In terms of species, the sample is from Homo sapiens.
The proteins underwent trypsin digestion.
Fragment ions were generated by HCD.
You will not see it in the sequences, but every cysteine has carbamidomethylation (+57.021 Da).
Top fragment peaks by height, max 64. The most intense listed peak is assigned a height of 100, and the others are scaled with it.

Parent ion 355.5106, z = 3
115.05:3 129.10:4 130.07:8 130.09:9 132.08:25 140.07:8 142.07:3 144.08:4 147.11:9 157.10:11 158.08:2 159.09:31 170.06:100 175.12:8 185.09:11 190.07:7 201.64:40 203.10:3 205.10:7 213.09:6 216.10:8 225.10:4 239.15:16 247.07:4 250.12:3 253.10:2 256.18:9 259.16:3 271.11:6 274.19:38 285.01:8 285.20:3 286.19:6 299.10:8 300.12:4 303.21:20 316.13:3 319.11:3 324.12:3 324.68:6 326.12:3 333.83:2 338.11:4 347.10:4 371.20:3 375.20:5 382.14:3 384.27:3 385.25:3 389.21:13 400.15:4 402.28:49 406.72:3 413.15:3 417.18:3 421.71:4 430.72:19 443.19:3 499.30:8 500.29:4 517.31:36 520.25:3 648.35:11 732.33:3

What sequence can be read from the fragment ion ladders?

Taking the precursor at m/z 355.5106 with its charge of 3+, we get a neutral mass of 1063.510 Da.

y ions: C-terminus first, starting mass water plus a proton (19.018):
y1 147.11: +128.09 = K
y2 303.21: +156.10 = R
y3 402.28: +99.07 = V
y4 517.31: +115.03 = D
y5 648.35: +131.04 = M
Step from the final y ion to the whole peptide (MH+): 416.17 = a stretch that the mass alone does not identify

b ladder, starting at 1.007 for a proton, read from the N-terminus:
b2 316.13: +315.12 = possibly E + W (order not shown)
b3 417.18: +101.05 = T

Partial sequence: <gap 315.12>TMDVRK.

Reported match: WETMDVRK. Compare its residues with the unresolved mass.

315.12 = WE (calculated 315.122)
Its calculated mass is 1063.512 Da, and the precursor gives 1063.510.

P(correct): 0.99
What each peak is:
129.10: y1-H2O
130.09: y1-NH3
147.11: y1
159.09: immonium W
201.64: y3++
247.07: internal MD
256.18: internal VR
259.16: y4++
285.20: y2-H2O
286.19: y2-NH3
303.21: y2
316.13: b2
324.68: y5++
371.20: internal DVR
375.20: y6++
384.27: y3-H2O
385.25: y3-NH3
402.28: y3
417.18: b3
430.72: y7-H2O++
499.30: y4-H2O
517.31: y4
648.35: y5